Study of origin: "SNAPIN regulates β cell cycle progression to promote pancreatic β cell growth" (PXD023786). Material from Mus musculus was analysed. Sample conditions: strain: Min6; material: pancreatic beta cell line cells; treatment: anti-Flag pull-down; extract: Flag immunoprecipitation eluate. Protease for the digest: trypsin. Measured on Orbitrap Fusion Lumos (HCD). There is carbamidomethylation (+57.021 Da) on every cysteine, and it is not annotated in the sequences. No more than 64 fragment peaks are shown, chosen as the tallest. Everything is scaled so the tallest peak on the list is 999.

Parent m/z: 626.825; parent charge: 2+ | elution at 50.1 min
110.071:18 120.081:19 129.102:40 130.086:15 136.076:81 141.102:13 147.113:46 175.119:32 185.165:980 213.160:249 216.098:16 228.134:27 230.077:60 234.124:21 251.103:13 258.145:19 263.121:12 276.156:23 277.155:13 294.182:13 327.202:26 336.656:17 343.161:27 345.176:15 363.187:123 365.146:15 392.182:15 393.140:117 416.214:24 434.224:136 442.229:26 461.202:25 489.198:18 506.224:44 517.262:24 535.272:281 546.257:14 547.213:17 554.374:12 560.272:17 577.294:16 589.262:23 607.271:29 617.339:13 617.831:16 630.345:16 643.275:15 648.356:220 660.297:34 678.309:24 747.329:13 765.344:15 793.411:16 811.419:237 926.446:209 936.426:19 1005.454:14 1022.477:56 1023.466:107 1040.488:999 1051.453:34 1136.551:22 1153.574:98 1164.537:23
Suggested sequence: VINDYLTASEK, probability 99%
Mods: none; Formula: C55H89N13O20; Explained intensity: 89%; Bond coverage: 10 of 10; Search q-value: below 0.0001; From protein: Biogenesis of lysosome-related organelles complex 1 subunit 5 (Bloc1s5, Q8R015); Protein's organism: Mus musculus; Residues whose order the peaks leave open: none
Fragment ions:
y1-H2O 129.102
y1-NH3 130.086
Imm-Y 136.076
y1 147.113
a2 185.165
b2 213.160
internal IN 228.134
internal ND 230.077
y2-H2O 258.145
y2 276.156
internal YL 277.155
b3 327.202
internal IND 343.161
y3-H2O 345.176
y3 363.187
internal DYL 392.182
internal NDY 393.140
y4-H2O 416.214
y4 434.224
b4 442.229
internal INDY 506.224
y5-H2O 517.262
y5 535.272
y10++ 577.294
y6-H2O 630.345
y6 648.356
y7-H2O 793.411
y7 811.419
y8 926.446
y9-H2O 1022.477
y9-NH3 1023.466
y9 1040.488
y10-NH3 1136.551
y10 1153.574